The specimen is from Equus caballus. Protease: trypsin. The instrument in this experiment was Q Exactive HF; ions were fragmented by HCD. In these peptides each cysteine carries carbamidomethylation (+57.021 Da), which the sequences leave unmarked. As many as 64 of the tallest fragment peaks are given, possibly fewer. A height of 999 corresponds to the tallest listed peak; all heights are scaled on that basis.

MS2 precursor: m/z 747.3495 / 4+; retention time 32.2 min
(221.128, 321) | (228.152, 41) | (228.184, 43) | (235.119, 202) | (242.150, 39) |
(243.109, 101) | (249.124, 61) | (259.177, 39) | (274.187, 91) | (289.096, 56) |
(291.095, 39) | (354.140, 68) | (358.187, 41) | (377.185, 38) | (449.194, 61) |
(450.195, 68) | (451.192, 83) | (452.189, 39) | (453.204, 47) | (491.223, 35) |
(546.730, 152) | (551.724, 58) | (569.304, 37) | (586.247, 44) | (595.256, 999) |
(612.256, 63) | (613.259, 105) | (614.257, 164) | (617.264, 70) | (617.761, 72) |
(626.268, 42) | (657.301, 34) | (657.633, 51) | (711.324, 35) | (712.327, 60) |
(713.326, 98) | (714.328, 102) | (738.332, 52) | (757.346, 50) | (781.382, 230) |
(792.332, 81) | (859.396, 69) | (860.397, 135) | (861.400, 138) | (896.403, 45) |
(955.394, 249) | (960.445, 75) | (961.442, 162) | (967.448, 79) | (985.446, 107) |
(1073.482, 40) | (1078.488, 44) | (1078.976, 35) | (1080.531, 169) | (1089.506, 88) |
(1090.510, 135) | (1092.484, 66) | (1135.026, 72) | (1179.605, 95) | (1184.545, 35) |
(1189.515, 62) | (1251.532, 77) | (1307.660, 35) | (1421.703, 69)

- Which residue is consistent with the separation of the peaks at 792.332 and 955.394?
  The step is 163.062; tyrosine (Y) has residue mass 163.063 and matches it.

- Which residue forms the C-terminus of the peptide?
  Arginine (R).

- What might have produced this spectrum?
  TFQNQVLADPDRPLSDPHYCNDEVR (near certain, 99%)

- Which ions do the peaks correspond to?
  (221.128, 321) a2 | (228.152, 41) ? | (228.184, 43) ? | (235.119, 202) PH internal | (242.150, 39) ? |
(243.109, 101) QN internal | (249.124, 61) b2 | (259.177, 39) ? | (274.187, 91) y2 | (289.096, 56) ? |
(291.095, 39) ? | (354.140, 68) ? | (358.187, 41) ? | (377.185, 38) b3 | (449.194, 61) ? |
(450.195, 68) ? | (451.192, 83) ? | (452.189, 39) ? | (453.204, 47) ? | (491.223, 35) b4 |
(546.730, 152) y8^2 | (551.724, 58) ? | (569.304, 37) ? | (586.247, 44) y9-H2O^2 | (595.256, 999) y9^2 |
(612.256, 63) ? | (613.259, 105) ? | (614.257, 164) ? | (617.264, 70) ? | (617.761, 72) ? |
(626.268, 42) ? | (657.301, 34) y16^3 | (657.633, 51) y16^3 iso1 | (711.324, 35) ? | (712.327, 60) ? |
(713.326, 98) ? | (714.328, 102) ? | (738.332, 52) ? | (757.346, 50) ? | (781.382, 230) ? |
(792.332, 81) y6 | (859.396, 69) ? | (860.397, 135) ? | (861.400, 138) ? | (896.403, 45) ? |
(955.394, 249) y7 | (960.445, 75) ? | (961.442, 162) ? | (967.448, 79) ? | (985.446, 107) y16^2 |
(1073.482, 40) ? | (1078.488, 44) y18^2 | (1078.976, 35) ? | (1080.531, 169) ? | (1089.506, 88) b19-NH3^2 |
(1090.510, 135) ? | (1092.484, 66) ? | (1135.026, 72) y19^2 | (1179.605, 95) ? | (1184.545, 35) y20^2 |
(1189.515, 62) y9 | (1251.532, 77) ? | (1307.660, 35) ? | (1421.703, 69) ?

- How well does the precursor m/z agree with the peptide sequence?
  m/z (calc) = 747.3492; error = +0.5 ppm.

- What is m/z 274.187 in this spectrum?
  m/z 274.187 is assigned as y2, that is, the last 2 residues (VR), charge 1+.

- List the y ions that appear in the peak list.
  y2, y6, y7, y8, y9, y16, y18, y19 and y20.

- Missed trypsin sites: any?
  It has none.